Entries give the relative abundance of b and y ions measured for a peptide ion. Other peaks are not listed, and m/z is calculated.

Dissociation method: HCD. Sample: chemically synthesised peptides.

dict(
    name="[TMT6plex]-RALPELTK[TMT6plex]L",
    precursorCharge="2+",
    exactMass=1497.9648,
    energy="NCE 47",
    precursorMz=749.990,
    mzs=np.array([386.271,398.748,457.308,489.360,570.393,590.407,703.492,796.488,929.587,1010.620]),
    intensities=np.array([100,9,40,23,21,31,16,28,35,6]),
    ann=["b1","b5(2+)","b2","y2","b3","y3","y4","b5","y6","b7"]
)

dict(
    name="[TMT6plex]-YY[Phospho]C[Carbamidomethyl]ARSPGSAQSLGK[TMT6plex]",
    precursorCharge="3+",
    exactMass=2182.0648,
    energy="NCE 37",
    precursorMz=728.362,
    mzs=np.array([376.276,393.234,433.297,512.220,537.311,546.381,555.736,580.827,604.262,632.773,633.413,636.263,658.878,676.289,694.396,711.807,761.472,774.412,775.837,796.294,819.353,832.509,867.331,875.895,895.927,904.405,919.541,976.562,1023.432,1073.615,1110.464,1160.647]),
    intensities=np.array([31,20,100,87,14,42,26,4,4,11,69,9,14,6,8,9,23,8,18,11,7,18,13,3,10,7,9,9,5,35,2,18]),
    ann=["y1","b1","y2","b5(2+)","y9(2+)","y3","b6(2+)","y10(2+)","b7(2+)","b8(2+)","y4","b2","y11(2+)","b9(2+)","y12(2+)","b10(2+)","y5","y13(2+)","b11(2+)","b3","b12(2+)","y6","b4","b13(2+)","y14(2+)","b14(2+)","y7","y8","b5","y9","b6","y10"]
)

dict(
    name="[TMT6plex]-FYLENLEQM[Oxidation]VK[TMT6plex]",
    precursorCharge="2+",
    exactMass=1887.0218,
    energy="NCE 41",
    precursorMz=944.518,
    mzs=np.array([376.276,377.239,475.344,540.302,622.380,653.386,750.438,782.429,896.472,1009.556,1138.598,1266.657]),
    intensities=np.array([59,100,26,90,1,44,1,51,57,21,24,8]),
    ann=["y1","b1","y2","b2","y3","b3","y4","b4","b5","b6","b7","b8"]
)

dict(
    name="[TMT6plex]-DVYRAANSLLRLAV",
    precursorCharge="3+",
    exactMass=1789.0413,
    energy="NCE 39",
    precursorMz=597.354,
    mzs=np.array([118.086,345.197,382.219,444.266,553.793,571.393,610.335,666.877,673.899,723.433,771.509,885.552,956.589,1027.626]),
    intensities=np.array([15,59,29,68,100,22,61,66,24,54,32,22,24,34]),
    ann=["y1","b1","b4(2+)","b2","b8(2+)","y5","b9(2+)","b10(2+)","y12(2+)","y13(2+)","y7","y8","y9","y10"]
)

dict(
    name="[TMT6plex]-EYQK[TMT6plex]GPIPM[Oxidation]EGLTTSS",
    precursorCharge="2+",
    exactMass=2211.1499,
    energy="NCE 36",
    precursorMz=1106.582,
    mzs=np.array([193.082,294.130,359.213,395.177,522.276,650.335,686.405,694.325,759.923,824.444,852.955,909.497,938.414,960.021,1007.593,1010.545,1054.061,1064.614,1161.667,1205.572,1274.751]),
    intensities=np.array([4,2,19,2,11,14,7,2,9,15,24,20,19,11,32,3,1,29,15,1,100]),
    ann=["y2","y3","b1","y4","b2","b3","b8(2+)","y7","b9(2+)","b10(2+)","b11(2+)","b12(2+)","y9","b13(2+)","b4","b14(2+)","b15(2+)","b5","b6","y12","b7"]
)

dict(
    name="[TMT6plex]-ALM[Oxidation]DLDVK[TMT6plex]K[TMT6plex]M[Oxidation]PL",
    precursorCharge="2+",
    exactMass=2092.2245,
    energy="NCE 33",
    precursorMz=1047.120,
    mzs=np.array([229.155,301.207,376.190,414.291,561.327,595.391,652.904,676.354,680.899,709.446,733.448,766.960,789.438,840.477,859.528,897.019,904.465,933.046,981.572,1003.533,1090.706,1189.774,1304.801,1360.791,1417.885,1532.912,1793.032]),
    intensities=np.array([6,57,5,52,17,48,5,59,5,54,17,6,11,59,92,10,54,100,5,19,16,30,10,11,16,5,3]),
    ann=["y2","b1","y3","b2","b3","y6(2+)","y7(2+)","b4","b8(2+)","y8(2+)","y4","y9(2+)","b5","y10(2+)","b9(2+)","y11(2+)","b6","b10(2+)","b11(2+)","b7","y5","y6","y7","b8","y8","y9","y11"]
)